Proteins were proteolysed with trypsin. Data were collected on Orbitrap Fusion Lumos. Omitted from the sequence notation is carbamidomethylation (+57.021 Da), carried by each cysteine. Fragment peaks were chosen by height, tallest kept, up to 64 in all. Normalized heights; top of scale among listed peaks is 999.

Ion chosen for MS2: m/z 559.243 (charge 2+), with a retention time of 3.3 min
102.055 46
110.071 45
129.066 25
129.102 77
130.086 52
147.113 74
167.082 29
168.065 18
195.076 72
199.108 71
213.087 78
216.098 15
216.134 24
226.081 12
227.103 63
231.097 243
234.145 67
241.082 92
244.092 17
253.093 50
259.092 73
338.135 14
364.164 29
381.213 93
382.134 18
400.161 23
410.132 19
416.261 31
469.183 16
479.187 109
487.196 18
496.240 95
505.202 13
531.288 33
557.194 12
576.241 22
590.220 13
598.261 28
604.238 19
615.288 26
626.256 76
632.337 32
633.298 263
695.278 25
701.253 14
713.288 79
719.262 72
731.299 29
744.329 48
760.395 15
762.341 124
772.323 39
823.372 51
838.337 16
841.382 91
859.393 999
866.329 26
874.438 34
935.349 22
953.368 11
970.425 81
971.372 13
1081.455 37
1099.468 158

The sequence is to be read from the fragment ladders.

The precursor has m/z 559.243 and charge 2+, which gives a neutral mass of 1116.471 Da.

Reading the y ions from the C-terminus, with water plus a proton (19.018) as the start:
y1 147.113: +128.095 = K
y2 234.145: +87.032 = S
y3 381.213: +147.068 = F
y4 496.240: +115.027 = D
y5 633.298: +137.058 = H
y6 762.341: +129.043 = E
y7 859.393: +97.052 = P
Step from the last y ion to MH+: 258.09 = possibly E + E

b series, read from the N-terminus, starting from a proton (1.007):
b2 259.092: +258.085 = possibly E + E
b(n) 971.372: +712.280 = residues left unassigned
From the final b ion to the whole peptide (MH+ minus water): 128.10 = K

These steps get as far as [258.085]PEHDFSK, leaving the gaps open.

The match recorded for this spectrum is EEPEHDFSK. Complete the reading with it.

- EE: calculated 258.085, observed 258.085
Total: 1116.472 Da calculated, 1116.471 Da from the precursor.

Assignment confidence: almost certain
Annotated peaks: 147.113 -> y1 | 234.145 -> y2 | 381.213 -> y3 | 496.240 -> y4 | 633.298 -> y5 | 762.341 -> y6 | 859.393 -> y7 | 259.092 -> b2 | 971.372 -> b8 | 129.102 -> y1-H2O | 130.086 -> y1-NH3 | 216.134 -> y2-H2O | 615.288 -> y5-H2O | 744.329 -> y6-H2O | 841.382 -> y7-H2O | 970.425 -> y8-H2O | 241.082 -> b2-H2O | 338.135 -> b3-H2O | 604.238 -> b5-H2O | 719.262 -> b6-H2O | 866.329 -> b7-H2O | 953.368 -> b8-H2O | 102.055 -> a1 | 231.097 -> a2 | 199.108 -> int(EP-CO) | 227.103 -> int(EP) | 253.093 -> int(HD) | 364.164 -> int(PEH) | 382.134 -> int(EHD) | 400.161 -> int(HDF) | 479.187 -> int(PEHD) | 487.196 -> int(HDFS) | 626.256 -> int(PEHDF) | 713.288 -> int(PEHDFS) | 110.071 -> imm. H